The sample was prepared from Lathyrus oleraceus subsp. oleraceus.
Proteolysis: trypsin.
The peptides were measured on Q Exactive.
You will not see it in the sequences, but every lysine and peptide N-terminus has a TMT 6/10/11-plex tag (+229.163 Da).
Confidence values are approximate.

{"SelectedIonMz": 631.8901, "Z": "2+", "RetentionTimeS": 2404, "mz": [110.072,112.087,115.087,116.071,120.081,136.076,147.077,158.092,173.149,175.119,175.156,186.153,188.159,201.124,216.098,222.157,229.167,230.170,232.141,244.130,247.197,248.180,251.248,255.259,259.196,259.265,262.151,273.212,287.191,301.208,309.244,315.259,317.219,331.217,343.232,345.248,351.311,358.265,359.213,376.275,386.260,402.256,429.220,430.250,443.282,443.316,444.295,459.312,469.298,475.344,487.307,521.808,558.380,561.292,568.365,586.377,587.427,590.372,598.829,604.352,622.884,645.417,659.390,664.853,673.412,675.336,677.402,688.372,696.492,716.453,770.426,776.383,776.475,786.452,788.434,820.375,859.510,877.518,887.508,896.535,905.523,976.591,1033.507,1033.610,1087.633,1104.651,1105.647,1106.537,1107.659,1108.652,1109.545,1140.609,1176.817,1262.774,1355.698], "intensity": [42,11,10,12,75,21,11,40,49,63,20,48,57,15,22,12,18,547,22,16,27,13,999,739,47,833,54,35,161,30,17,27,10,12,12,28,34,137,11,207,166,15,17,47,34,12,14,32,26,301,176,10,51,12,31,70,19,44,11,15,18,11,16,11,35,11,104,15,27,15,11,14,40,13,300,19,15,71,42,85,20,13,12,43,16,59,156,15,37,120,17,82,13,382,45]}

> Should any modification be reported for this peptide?
None.

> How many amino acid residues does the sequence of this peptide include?
8 residues long.

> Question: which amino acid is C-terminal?
K, lysine.

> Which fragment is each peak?
y1 (376.28) | y2 (475.34) | y3 (590.37) | y4 (677.40) | y5 (776.48) | y6 (877.52) | y7 (976.59) | b1 (287.19) | b2 (386.26) | b3 (487.31) | b4 (586.38) | b5 (673.41) | b6 (788.43) | b7 (887.51) | y4-H2O (659.39) | y6-H2O (859.51) | b3-H2O (469.30) | b4-H2O (568.37) | b6-H2O (770.43) | a1 (259.20) | a2 (358.27) | a3 (459.31) | a4 (558.38) | a5 (645.42) | p-H2O^2+ (622.88) | p (1262.77) | cleaved tag (230.17)

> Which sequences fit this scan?
GVTVSDVK
Conf.: 99%